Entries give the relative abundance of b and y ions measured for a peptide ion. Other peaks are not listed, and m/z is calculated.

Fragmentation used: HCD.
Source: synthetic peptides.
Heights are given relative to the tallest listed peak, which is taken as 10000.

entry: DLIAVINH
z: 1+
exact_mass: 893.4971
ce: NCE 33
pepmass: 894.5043
data:
  156.077: 10000  # y1
  270.120: 3789  # y2
  413.239: 3396  # b4
  342.202: 3083  # b3
  229.118: 2115  # b2
  383.204: 1777  # y3
  512.308: 895  # b5
  482.272: 414  # y4

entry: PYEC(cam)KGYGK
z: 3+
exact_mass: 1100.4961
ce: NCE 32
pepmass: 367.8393
data:
  204.134: 10000  # y2
  424.219: 9644  # y4
  147.113: 6338  # y1
  367.198: 4702  # y3
  261.123: 4055  # b2
  390.166: 2673  # b3
  552.314: 2651  # y5
  841.387: 1032  # y7

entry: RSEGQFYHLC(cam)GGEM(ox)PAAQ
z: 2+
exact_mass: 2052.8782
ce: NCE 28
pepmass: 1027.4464
data:
  834.848: 10000  # b14^2
  386.203: 8638  # y4
  918.893: 7354  # b16^2
  761.331: 7109  # b13^2
  954.412: 5444  # b17^2
  868.395: 5352  # b7
  1118.538: 5229  # b9
  1005.454: 4814  # b8
  1521.654: 3115  # b13
  705.331: 1866  # b6
  218.114: 1820  # y2
  696.809: 1628  # b12^2
  1278.568: 1561  # b10
  1668.689: 1541  # b14
  373.183: 1327  # b3
  1186.498: 1176  # y11
  1335.590: 1131  # b11
  558.263: 1094  # b5
  936.355: 1077  # y9
  533.239: 839  # y5
  559.773: 753  # b9^2
  668.299: 665  # b11^2
  639.788: 660  # b10^2
  776.324: 562  # y8
  883.375: 557  # b15^2
  147.076: 267  # y1

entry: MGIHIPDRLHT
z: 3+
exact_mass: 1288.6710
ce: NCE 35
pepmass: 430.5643
data:
  738.389: 10000  # y6
  851.473: 1562  # y7
  526.310: 1053  # y4
  120.066: 998  # y1
  189.069: 857  # b2
  439.212: 780  # b4
  257.124: 719  # y2
  369.698: 668  # y6^2
  641.337: 428  # y5
  988.532: 219  # y8
  460.742: 189  # b8^2
  552.296: 167  # b5
  494.770: 165  # y8^2
  263.658: 157  # y4^2
  426.240: 152  # y7^2
  302.153: 104  # b3
  579.823: 77  # y10^2
  220.110: 37  # b4^2

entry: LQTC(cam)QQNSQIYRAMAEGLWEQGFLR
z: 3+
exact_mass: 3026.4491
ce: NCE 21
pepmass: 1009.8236
data:
  1393.661: 10000  # y23^2
  935.473: 8799  # y7
  242.150: 8203  # b2
  961.946: 4734  # b16^2
  1105.579: 3911  # y9
  1046.999: 3833  # b18^2
  913.954: 3774  # y15^2
  832.422: 3269  # y14^2
  749.394: 3230  # y6
  796.386: 3203  # b13^2
  990.457: 3162  # b17^2
  1343.137: 3147  # y22^2
  1305.659: 2947  # y11
  1135.063: 2898  # y19^2
  1263.121: 2878  # y21^2
  861.906: 2842  # b14^2
  1234.621: 2727  # y10
  1199.092: 2620  # y20^2
  897.425: 2617  # b15^2
  620.352: 2021  # y5
  1078.041: 1954  # y18^2
  492.293: 1952  # y4
  343.198: 1774  # b3
  1140.038: 1771  # b19^2
  175.119: 1674  # y1
  970.496: 1646  # y16^2
  1048.557: 1600  # y8
  760.867: 1279  # b12^2
  1204.560: 1257  # b20^2
  1034.525: 1181  # y17^2
  288.203: 1151  # y2
  759.345: 1142  # b6
  1268.589: 956  # b21^2
  1201.563: 844  # b10
  631.287: 750  # b5
  1436.699: 681  # y12
  503.228: 631  # b4
  435.271: 554  # y3

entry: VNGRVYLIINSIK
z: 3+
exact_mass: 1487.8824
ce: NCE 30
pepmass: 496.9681
data:
  695.414: 10000  # y12^2
  574.356: 4983  # y5
  802.457: 3687  # b7
  687.440: 3684  # y6
  638.393: 3521  # y11^2
  689.373: 2771  # b6
  461.272: 2546  # y4
  147.113: 2223  # y1
  136.074: 2155  # Imm-Y
  915.541: 1299  # b8
  800.524: 1035  # y7
  347.229: 908  # y3
  260.197: 789  # y2
  526.310: 394  # b5
  214.119: 356  # b2
  427.241: 298  # b4

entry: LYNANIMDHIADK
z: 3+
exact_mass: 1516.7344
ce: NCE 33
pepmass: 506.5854
data:
  829.387: 10000  # y7
  698.347: 4822  # y6
  333.177: 4443  # y3
  583.320: 4263  # y5
  277.155: 3855  # b2
  1056.514: 3823  # y9
  942.471: 3557  # y8
  147.113: 3398  # y1
  621.301: 3250  # y11^2
  564.279: 3169  # y10^2
  262.140: 3054  # y2
  446.261: 2317  # y4
  528.761: 2169  # y9^2
  702.832: 1696  # y12^2
  1127.551: 1655  # y10
  471.739: 1515  # y8^2
  391.198: 1109  # b3
  415.197: 837  # y7^2
  576.278: 655  # b5
  292.164: 579  # y5^2
  349.677: 321  # y6^2
  462.235: 310  # b4
  1241.594: 310  # y11
  689.362: 210  # b6
  1072.488: 179  # b9
  686.322: 176  # b12^2
  593.290: 138  # b10^2

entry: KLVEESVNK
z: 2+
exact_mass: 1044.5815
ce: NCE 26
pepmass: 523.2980
data:
  804.410: 10000  # y7
  917.494: 8428  # y8
  705.341: 3269  # y6
  785.440: 2194  # b7
  899.483: 1844  # b8
  261.156: 1804  # y2
  147.113: 1538  # y1
  242.186: 1324  # b2
  576.299: 1237  # y5
  341.255: 1208  # b3
  447.256: 1125  # y4
  599.340: 758  # b5
  686.372: 693  # b6
  470.297: 519  # b4
  360.224: 157  # y3

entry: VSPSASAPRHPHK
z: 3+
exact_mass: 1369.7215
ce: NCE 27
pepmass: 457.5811
data:
  592.818: 10000  # y11^2
  544.286: 2164  # b11^2
  544.291: 2164  # y10^2
  636.334: 1965  # y12^2
  187.108: 1789  # b2
  500.775: 748  # y9^2
  381.224: 564  # y3
  529.262: 515  # b6
  771.437: 408  # y6
  147.113: 229  # y1
  465.257: 222  # y8^2
  929.506: 125  # y8
  842.474: 100  # y7
  284.172: 90  # y2
  1087.564: 69  # b11
  1087.576: 69  # y10
  1000.544: 32  # y9
  386.222: 26  # y6^2
  612.815: 22  # b12^2
  518.283: 20  # y4
  442.230: 17  # b5

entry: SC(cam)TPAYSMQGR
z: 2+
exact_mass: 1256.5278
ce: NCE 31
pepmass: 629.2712
data:
  909.425: 10000  # y8
  741.335: 2659  # y6
  1010.472: 2522  # y9
  455.216: 2288  # y8^2
  248.070: 1797  # b2
  578.271: 1725  # y5
  812.372: 1305  # y7
  349.118: 796  # b3
  505.740: 771  # y9^2
  491.239: 360  # y4
  175.119: 291  # y1
  232.140: 233  # y2
  360.199: 195  # y3

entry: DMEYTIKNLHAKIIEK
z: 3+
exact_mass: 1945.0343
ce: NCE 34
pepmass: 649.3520
data:
  147.113: 10000  # y1
  247.075: 5723  # b2
  785.969: 3469  # y13^2
  704.438: 3018  # y12^2
  376.117: 2942  # b3
  597.372: 2661  # y10^2
  276.155: 2600  # y2
  850.491: 2491  # y14^2
  389.239: 2108  # y3
  838.515: 1547  # y7
  701.456: 1458  # y6
  653.914: 1361  # y11^2
  630.419: 1064  # y5
  1065.641: 1015  # y9
  419.761: 899  # y7^2
  502.324: 768  # y4
  533.324: 713  # y9^2
  779.408: 582  # b13^2
  1193.736: 418  # y10

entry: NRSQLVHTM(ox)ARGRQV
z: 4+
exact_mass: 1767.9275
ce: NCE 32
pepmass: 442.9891
data:
  486.242: 10000  # b4
  536.277: 9717  # y9^2
  599.326: 7656  # b5
  418.230: 5166  # b7^2
  467.748: 3459  # y8^2
  698.394: 2617  # b6
  357.854: 2595  # y9^3
  585.812: 2020  # y10^2
  358.183: 2019  # b3
  243.625: 1073  # b4^2
  468.754: 735  # b8^2
  459.267: 634  # y4
  271.151: 622  # b2
  300.167: 556  # b5^2
  417.224: 506  # y7^2
  390.877: 444  # y10^3
  642.354: 321  # y11^2
  343.706: 220  # y6^2
  508.604: 192  # b13^3
  500.268: 171  # y13^3
  428.572: 131  # y11^3
  552.302: 117  # y14^3
  118.086: 110  # y1
  542.272: 90  # b9^2
  349.701: 81  # b6^2
  437.563: 73  # b11^3